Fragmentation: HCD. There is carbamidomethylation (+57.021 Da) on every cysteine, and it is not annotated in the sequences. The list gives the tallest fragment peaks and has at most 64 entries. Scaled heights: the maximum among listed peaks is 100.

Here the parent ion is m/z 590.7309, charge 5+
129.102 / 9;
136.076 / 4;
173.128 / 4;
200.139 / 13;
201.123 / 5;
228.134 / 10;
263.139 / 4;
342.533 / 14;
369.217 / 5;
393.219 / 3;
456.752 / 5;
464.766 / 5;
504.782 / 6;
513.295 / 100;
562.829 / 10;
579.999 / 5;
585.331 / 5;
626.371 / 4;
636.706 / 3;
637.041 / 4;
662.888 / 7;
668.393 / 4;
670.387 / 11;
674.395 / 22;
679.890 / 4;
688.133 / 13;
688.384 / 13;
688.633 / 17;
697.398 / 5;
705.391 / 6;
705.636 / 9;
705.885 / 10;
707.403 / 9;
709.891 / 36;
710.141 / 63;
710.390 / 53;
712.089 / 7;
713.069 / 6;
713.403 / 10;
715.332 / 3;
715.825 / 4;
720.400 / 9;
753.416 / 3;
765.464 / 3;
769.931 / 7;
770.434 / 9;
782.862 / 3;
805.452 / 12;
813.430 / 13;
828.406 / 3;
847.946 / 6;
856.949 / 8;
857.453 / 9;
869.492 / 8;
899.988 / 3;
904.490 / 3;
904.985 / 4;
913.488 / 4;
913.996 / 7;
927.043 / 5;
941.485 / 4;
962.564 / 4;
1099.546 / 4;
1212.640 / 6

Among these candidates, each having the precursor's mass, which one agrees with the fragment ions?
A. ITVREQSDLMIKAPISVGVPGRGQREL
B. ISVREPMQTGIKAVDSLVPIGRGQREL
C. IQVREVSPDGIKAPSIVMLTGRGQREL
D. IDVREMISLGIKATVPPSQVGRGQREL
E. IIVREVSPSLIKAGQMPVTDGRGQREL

B

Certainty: 99%
Peaks accounted for:
mz,ion
173.128,a2
200.139,KA internal
201.123,b2
342.533,y9³⁺
464.766,y8²⁺
504.782,y9-NH3²⁺
513.295,y9²⁺
562.829,y10²⁺
579.999,y16³⁺
585.331,b5
636.706,y18³⁺
637.041,y18³⁺+i
662.888,y12²⁺
670.387,y19³⁺
713.069,y20³⁺
713.403,y20³⁺+i
720.400,y13²⁺
769.931,y14²⁺
770.434,y14²⁺+i
805.452,y15²⁺
813.430,b7
847.946,b16-H2O²⁺
856.949,b16²⁺
857.453,b16²⁺+i
869.492,y16²⁺
904.490,b17-H2O²⁺
904.985,b17-NH3²⁺
913.488,b17²⁺
913.996,b17²⁺+i
941.485,b8
1099.546,b10
1212.640,b11